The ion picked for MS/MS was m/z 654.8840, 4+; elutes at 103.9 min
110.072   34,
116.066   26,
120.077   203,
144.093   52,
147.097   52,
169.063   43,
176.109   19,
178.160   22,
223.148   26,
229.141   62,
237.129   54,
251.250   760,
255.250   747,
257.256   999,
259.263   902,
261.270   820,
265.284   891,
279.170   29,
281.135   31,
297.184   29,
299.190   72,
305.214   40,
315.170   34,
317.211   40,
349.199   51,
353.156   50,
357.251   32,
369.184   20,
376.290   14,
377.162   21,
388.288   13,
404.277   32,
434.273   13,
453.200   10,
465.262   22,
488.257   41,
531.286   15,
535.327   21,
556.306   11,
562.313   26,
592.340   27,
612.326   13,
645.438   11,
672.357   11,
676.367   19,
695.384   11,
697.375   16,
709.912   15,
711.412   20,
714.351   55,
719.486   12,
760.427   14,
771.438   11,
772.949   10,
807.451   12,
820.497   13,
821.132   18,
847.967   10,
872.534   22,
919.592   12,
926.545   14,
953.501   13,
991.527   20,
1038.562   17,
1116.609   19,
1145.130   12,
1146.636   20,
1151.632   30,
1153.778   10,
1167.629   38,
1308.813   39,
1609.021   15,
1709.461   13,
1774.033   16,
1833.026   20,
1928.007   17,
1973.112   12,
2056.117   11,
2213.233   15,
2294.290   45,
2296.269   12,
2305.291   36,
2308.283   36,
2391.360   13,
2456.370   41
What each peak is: {"488.257": "y4", "714.351": "y6 +PE", "1146.636": "y7 +K[+304.2071]", "2213.233": "y14", "404.277": "b1 +[+304.2071]-V", "535.327": "b2 +M", "592.340": "b3 +G", "1038.562": "b7", "376.290": "a1", "305.214": "tag ion"}
First choice: [+304.2071]-VMGFLADK[+304.2071]K[+304.2071]PEQGQR (good)
Mass error: +1.1 ppm
Backbone bonds with an ion: 7 of 14
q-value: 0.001
Precursor neutral mass: 2615.507 Da

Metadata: Origin (species): Cricetulus griseus. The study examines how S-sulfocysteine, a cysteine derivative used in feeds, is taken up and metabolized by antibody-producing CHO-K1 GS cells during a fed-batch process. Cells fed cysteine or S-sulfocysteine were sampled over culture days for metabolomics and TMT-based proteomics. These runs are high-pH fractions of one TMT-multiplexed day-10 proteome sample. Experimental condition: run type: fraction series; strain: CHO-K1 GS; material: cells; extract: tryptic peptides, high pH reversed-phase fraction; fraction: fraction 4. The protein sample was treated with trypsin for digestion. The mass spectrometer was timsTOF Pro.